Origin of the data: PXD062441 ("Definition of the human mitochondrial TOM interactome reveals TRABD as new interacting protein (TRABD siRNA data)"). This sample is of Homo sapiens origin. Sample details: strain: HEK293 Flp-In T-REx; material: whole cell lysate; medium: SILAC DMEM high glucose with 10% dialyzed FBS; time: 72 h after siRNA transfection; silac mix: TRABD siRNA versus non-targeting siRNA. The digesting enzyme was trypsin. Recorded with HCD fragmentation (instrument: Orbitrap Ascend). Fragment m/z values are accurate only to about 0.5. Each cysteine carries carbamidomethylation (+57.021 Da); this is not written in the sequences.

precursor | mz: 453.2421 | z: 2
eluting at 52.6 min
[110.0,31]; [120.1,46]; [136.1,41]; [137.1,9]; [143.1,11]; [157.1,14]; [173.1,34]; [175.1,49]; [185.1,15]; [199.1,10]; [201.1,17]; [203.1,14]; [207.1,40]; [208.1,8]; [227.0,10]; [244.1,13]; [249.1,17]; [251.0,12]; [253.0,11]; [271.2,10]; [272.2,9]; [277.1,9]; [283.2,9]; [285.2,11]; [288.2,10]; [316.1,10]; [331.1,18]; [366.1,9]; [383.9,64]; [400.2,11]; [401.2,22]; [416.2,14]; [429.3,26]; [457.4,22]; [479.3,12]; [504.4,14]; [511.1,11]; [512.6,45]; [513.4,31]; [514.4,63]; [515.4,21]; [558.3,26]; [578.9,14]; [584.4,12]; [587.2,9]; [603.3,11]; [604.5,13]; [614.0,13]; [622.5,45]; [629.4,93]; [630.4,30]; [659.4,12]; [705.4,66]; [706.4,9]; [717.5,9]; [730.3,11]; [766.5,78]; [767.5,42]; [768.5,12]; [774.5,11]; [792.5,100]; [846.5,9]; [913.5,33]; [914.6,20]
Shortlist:
  ISFELMR[Label:13C(6)15N(4)] (near certain)
PTMs: a heavy SILAC label on R7
Elemental formula: C34[13C]6H66N6[15N]4O11S
Precursor error: -2.1 ppm
Share of listed intensity explained: 24%
Protein match: E3 ubiquitin-protein ligase CHIP (STUB1, Q9UNE7)
Location: 235-241
Species: Homo sapiens
Observed mass: 904.470 Da
Order not fixed by the main ion series: none
Fragment assignments: 185.1 y1 | 316.1 y2 | 429.3 y3 | 558.3 y4 | 705.4 y5 | 792.5 y6 | 201.1 b2 | 774.5 y6-H2O | 173.1 a2 | 120.1 imm(F) | 706.4 y5 iso1